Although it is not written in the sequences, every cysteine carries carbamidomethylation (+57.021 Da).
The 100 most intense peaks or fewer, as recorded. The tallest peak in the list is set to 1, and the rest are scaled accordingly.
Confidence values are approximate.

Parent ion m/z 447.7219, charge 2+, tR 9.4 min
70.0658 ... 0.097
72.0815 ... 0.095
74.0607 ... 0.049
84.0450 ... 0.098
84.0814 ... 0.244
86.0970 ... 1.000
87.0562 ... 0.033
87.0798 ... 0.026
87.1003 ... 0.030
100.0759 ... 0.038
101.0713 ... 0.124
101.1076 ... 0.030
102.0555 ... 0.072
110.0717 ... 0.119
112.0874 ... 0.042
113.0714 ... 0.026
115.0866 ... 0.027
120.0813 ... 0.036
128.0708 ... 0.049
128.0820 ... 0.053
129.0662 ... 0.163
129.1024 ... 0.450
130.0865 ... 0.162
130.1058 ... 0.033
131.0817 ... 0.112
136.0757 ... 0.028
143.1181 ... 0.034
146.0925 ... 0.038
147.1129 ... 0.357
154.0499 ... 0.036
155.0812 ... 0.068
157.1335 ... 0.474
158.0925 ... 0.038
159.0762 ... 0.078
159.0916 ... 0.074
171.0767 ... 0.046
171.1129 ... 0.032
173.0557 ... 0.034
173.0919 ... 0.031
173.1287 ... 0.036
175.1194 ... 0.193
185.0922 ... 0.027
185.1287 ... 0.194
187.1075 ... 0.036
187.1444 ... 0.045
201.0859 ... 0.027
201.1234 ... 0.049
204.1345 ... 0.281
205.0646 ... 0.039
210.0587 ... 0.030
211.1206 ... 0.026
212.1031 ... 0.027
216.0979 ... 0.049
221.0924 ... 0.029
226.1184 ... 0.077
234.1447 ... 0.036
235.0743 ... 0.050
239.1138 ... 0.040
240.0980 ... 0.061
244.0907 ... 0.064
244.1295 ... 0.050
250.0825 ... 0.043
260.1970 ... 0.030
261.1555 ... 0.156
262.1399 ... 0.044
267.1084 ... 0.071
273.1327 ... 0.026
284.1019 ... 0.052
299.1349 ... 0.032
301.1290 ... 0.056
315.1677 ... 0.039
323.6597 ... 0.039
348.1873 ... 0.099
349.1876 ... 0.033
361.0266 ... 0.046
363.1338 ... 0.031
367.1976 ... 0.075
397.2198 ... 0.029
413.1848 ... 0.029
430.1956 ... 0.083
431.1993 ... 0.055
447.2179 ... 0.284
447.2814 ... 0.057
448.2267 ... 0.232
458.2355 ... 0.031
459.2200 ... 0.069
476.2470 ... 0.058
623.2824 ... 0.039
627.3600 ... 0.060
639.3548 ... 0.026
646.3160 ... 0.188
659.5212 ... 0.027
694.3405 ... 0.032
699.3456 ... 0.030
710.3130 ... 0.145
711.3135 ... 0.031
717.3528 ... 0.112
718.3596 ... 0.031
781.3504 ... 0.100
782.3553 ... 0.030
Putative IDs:
  LASM(+15.99)QSNK (0.99)
Mods: oxidation on M4; Molecular formula: C35H63N11O14S; Precursor error: +1.8 ppm; Explained intensity: 51%; Bond coverage: 7 of 7; Organism: Caenorhabditis elegans
Assigned peaks:
imm Q-NH3 84.0450
imm K-NH3 84.0814
imm L/I 86.0970
imm N 87.0562
imm L/I 13C 87.1003
imm Q 101.0713
imm K 101.1076
y(1)-H2O+ 129.1024
y(1)-NH3+ 130.0865
y(1)-H2O+ 13C 130.1058
y(1)+ 147.1129
a(2)+ 157.1335
b(2)+ 185.1287
y(2)-NH3+ 244.1295
y(2)+ 261.1555
y(3)+ 348.1873
y(3)+ 13C 349.1876
int. SM(+15.99)Q 363.1338
y(4)-H2O+ 458.2355
y(4)-NH3+ 459.2200
y(4)+ 476.2470
y(5)+ 623.2824
y(6)-CH4SO+ 646.3160
y(6)+ 710.3130
y(6)+ 13C 711.3135
y(7)-CH4SO+ 717.3528
y(7)-CH4SO+ 13C 718.3596
y(7)+ 781.3504
y(7)+ 13C 782.3553

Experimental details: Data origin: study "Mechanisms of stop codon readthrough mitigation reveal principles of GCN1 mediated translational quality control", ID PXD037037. The study covers Caenorhabditis elegans and Homo sapiens. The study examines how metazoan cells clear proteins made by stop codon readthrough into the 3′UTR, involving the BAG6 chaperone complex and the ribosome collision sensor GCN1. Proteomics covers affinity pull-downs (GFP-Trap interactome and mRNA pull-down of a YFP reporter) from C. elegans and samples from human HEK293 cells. Digested with trypsin. The spectra come from Q Exactive HF, and fragmentation was by HCD.